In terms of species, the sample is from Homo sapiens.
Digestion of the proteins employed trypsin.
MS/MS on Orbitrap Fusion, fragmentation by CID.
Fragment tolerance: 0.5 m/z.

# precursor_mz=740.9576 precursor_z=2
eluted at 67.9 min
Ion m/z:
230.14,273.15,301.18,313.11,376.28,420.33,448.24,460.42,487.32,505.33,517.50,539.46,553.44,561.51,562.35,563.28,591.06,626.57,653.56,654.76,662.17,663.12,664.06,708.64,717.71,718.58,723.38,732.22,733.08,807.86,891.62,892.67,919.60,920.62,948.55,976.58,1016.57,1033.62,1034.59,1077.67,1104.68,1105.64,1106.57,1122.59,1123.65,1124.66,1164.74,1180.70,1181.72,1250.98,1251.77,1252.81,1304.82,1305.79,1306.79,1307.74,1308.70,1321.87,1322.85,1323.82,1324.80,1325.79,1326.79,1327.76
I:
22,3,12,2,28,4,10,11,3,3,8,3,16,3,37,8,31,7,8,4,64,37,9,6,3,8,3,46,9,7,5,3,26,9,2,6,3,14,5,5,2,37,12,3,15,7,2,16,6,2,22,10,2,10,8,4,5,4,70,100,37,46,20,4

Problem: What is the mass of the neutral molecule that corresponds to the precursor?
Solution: Taking the proton mass 1.00728 off the m/z and then multiplying by 2 gives 1479.901 Da.

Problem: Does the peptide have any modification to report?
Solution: Yes (a TMT 6/10/11-plex tag on the N-terminus, a TMT 6/10/11-plex tag on K4 and a TMT 6/10/11-plex tag on K7).

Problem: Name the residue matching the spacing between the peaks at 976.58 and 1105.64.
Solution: A gap of 129.06 fits glutamate (E), residue mass 129.04.

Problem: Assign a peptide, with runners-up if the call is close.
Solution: [TMT6plex]-AFNK[TMT6plex]GEK[TMT6plex]
Match confidence: 98%

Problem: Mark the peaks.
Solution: {"precursor-H2O 2+": 732.22, "b6": 1105.64, "y3 or b3": 562.35, "y6 2+": 591.06, "y1": 376.28, "y4 or b4": 919.60, "b6 2+": 553.44, "y6": 1180.70, "y5": 1033.62, "b6 M+1": 1106.57, "b1": 301.18, "y4 2+ or b4 2+": 460.42, "b2": 448.24, "y5 2+": 517.50, "b5": 976.58, "y6 M+1": 1181.72, "a4": 891.62, "y5 M+1": 1034.59, "a6": 1077.67, "a2": 420.33, "a1": 273.15, "y2-H2O": 487.32, "y2": 505.33, "y5-NH3": 1016.57, "a5": 948.55}

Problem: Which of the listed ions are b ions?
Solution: b1, b2, b5 and b6.